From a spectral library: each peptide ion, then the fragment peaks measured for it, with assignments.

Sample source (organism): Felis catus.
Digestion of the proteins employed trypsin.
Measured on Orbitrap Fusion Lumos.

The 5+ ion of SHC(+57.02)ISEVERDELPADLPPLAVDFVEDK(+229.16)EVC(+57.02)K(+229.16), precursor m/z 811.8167
> 110.071:55 Imm-H
> 119.316:26
> 120.080:98 Imm-F
> 121.733:26
> 141.102:31 internal-PA-CO
> 141.451:28
> 143.117:29
> 147.318:35
> 169.097:48 internal-PA
> 174.984:34
> 175.048:37
> 175.155:30
> 178.239:117
> 183.149:148 internal-LP-CO
> 190.802:33
> 195.087:32
> 197.102:32 a2+
> 208.071:75
> 211.143:99 internal-LP
> 216.396:34
> 225.097:638 b2+
> 227.023:35
> 230.169:185 cleaved tag
> 255.815:34
> 267.081:38
> 282.180:108 internal-LPA
> 284.123:500 b5-H2O++
> 308.196:218 internal-LPP
> 336.004:38
> 369.212:66
> 376.275:59 y1+
> 379.233:168 internal-PPLA
> 385.128:318 b3+
> 397.207:98 internal-LPAD
> 445.737:37
> 470.217:53 a4+
> 478.301:48 internal-PPLAV
> 496.277:62 internal-PLAVD
> 498.213:110 b4+
> 536.305:277 y2+
> 538.794:37
> 561.341:385 y5++
> 593.329:147 internal-PPLAVD
> 602.334:96 internal-EDK(+229.16)
> 607.263:42 b10++
> 618.855:126 y6++
> 635.375:116 y3+
> 645.399:42
> 657.791:51
> 671.787:357 b11++
> 683.374:298 y7++
> 703.050:52 y14+++
> 714.335:78
> 728.329:653 b12++
> 731.377:58 internal-EDK(+229.16)E
> 732.908:359 y8++
> 735.405:698 y15+++
> 738.205:37
> 764.416:96 y4+
> 798.379:40
> 806.443:479 y9++
> 830.435:45
> 860.879:108 b15-H2O++
> 863.956:554 y10++
> 869.887:999 b15++
> 905.479:50
> 912.433:42
> 913.489:403 y11++
> 917.926:64
> 926.428:449 b16++
> 949.009:399 y12++
> 964.544:56
> 1005.547:148 y13++
> 1025.044:52
> 1025.485:61
> 1054.076:707 y14++
> 1102.602:160 y15++
> 1183.722:46
> 1231.556:101
> 1241.558:202
> 1342.572:88 b11+
> 1354.640:123
> 1455.653:232 b12+
> 1514.671:237
> 1628.757:52
> 1894.913:45
Confidence: 99%